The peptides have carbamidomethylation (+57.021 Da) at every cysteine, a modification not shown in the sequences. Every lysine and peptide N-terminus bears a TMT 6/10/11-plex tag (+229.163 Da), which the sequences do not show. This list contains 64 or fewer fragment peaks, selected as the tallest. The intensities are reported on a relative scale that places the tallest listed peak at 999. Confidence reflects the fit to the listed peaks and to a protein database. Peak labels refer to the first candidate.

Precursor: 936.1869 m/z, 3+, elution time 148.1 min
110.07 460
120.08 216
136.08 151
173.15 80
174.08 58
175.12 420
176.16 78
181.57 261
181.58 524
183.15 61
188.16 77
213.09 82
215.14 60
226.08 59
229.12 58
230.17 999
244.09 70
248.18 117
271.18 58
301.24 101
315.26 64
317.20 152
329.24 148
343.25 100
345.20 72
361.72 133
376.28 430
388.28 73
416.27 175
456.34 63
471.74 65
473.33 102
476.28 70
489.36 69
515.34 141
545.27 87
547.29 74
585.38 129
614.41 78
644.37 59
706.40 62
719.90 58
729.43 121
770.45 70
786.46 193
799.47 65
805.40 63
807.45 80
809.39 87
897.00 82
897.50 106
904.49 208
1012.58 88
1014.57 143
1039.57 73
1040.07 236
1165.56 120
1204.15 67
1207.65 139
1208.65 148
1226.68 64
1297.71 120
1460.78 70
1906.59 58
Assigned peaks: 175.12 is y1 | 644.37 is y5 | 897.00 is y15++ | 1039.57 is y18++ | 317.20 is b1 | 416.27 is b2 | 515.34 is b3 | 614.41 is b4 | 729.43 is b5 | 786.46 is b6 | 1014.57 is b8 | 271.18 is y2-NH3 | 1207.65 is y10-NH3 | 388.28 is a2 | 230.17 is whole tag | 897.50 is y15++ isotope | 1208.65 is y10-NH3 isotope
Assignment: SVVVN(+0.98)GIDLLENVPPRTENELLR 90%
Modifications: deamidation on N5
Chemical formula: C120[13C]4H209N32[15N]O40
Source protein: Coronin-2B (Coro2b, Q8BH44)
Taxon: Mus musculus

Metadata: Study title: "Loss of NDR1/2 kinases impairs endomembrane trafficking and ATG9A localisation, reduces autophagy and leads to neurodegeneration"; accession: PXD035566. Derived from Mus musculus. The sample: strain: C57BL/6J background; material: hippocampus; time: postnatal day 20; extract: total proteome (phospho-enrichment flow-through), high-pH reversed-phase fraction; tmt mix: 5 control and 5 Ndr1/2 double knockout hippocampi; fraction: high-pH fraction 4. Protein digestion was performed with trypsin. The instrument in this experiment was Orbitrap Eclipse; ions were fragmented by HCD.